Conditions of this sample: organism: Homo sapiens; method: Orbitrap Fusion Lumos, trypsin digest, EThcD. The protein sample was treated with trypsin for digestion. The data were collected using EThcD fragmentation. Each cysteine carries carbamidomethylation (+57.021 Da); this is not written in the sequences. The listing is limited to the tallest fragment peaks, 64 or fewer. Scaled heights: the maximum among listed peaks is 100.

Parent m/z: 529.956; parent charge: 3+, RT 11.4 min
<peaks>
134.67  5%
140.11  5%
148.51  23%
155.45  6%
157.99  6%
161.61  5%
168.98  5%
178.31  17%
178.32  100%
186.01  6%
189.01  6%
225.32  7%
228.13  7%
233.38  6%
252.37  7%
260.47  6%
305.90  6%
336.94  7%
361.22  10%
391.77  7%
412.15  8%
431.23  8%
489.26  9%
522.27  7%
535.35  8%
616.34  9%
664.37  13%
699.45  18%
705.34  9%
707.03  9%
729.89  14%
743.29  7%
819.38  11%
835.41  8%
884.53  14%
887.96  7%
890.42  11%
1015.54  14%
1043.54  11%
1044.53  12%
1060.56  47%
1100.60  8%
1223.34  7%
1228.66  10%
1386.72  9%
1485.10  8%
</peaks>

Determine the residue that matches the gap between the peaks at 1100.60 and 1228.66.
The gap is 128.06, which matches glutamine (Q), residue mass 128.06.

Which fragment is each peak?
699.45 = c7, 884.53 = c9, 729.89 = c14++, 664.37 = c13++, 819.38 = z7, 890.42 = z8, 1228.66 = c12, 361.22 = c4, 489.26 = z4, 1386.72 = z13, 705.34 = z6, 1100.60 = c11, 228.13 = b5-NH3++

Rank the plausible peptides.
* KGTGKPLANDTQVMK - 99%

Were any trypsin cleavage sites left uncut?
Yes; the enzyme missed 1, after K1.

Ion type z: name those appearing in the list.
z4, z6, z7, z8 and z13.

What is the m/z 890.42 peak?
The signal at m/z 890.42 is annotated z8: the last 8 residues (ANDTQVMK), charge 1+.

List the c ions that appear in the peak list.
c4, c7, c9, c11, c12, c13 and c14.